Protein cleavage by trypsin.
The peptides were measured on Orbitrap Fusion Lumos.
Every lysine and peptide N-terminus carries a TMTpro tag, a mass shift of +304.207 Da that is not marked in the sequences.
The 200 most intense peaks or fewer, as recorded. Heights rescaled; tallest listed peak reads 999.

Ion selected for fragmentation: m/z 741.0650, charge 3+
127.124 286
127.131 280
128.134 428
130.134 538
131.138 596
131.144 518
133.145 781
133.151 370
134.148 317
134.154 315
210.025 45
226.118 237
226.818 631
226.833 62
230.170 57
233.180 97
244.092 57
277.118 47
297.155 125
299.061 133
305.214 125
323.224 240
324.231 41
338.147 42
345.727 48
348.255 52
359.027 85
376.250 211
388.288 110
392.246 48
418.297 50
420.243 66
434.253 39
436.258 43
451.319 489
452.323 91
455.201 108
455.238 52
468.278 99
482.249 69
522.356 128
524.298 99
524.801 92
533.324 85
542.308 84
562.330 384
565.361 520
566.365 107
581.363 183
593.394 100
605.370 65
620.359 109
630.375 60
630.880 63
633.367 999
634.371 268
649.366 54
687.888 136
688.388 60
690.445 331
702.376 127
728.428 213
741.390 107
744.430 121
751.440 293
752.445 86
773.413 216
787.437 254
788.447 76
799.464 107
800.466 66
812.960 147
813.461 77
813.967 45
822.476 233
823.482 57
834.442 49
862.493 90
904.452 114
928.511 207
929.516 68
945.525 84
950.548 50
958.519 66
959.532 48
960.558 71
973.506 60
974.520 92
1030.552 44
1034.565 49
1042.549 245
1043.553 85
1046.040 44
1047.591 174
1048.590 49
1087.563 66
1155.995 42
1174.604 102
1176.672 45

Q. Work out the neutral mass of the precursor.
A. By the relation M = (m/z − 1.00728) × 3, M is 2220.173 Da.

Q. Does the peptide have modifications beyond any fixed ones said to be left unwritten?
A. No modifications to list.

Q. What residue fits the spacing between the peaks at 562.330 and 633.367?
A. A difference of 71.037 is observed; it matches alanine (A), residue mass 71.037.

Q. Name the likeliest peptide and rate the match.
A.
* AWAPGWNSPQAWNK 0.99

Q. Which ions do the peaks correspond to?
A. 451.319 [y1]; 565.361 [y2]; 751.440 [y3]; 822.476 [y4]; 1047.591 [y6]; 524.298 [y6++]; 376.250 [b1]; 562.330 [b2]; 633.367 [b3]; 787.437 [b5]; 1087.563 [b7]; 1174.604 [b8]; 348.255 [a1]; 605.370 [a3]; 226.118 [int. APG]; 297.155 [int. PQA]; 455.201 [int. PGWN]; 305.214 [intact tag]; 127.124 [tag reporter]; 127.131 [tag reporter]; 128.134 [tag reporter]; 130.134 [tag reporter]; 131.138 [tag reporter]; 131.144 [tag reporter]; 133.145 [tag reporter]; 133.151 [tag reporter]; 134.148 [tag reporter]; 134.154 [tag reporter]; 452.323 [y1 iso1]; 524.801 [y6++ iso1]; 566.365 [y2 iso1]; 634.371 [b3 iso1]; 752.445 [y3 iso1]; 788.447 [b5 iso1]; 823.482 [y4 iso1]; 1048.590 [y6 iso1]

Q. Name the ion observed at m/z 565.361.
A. The ion y2 gives the peak at m/z 565.361; it corresponds to the last 2 residues (NK), charge 1+.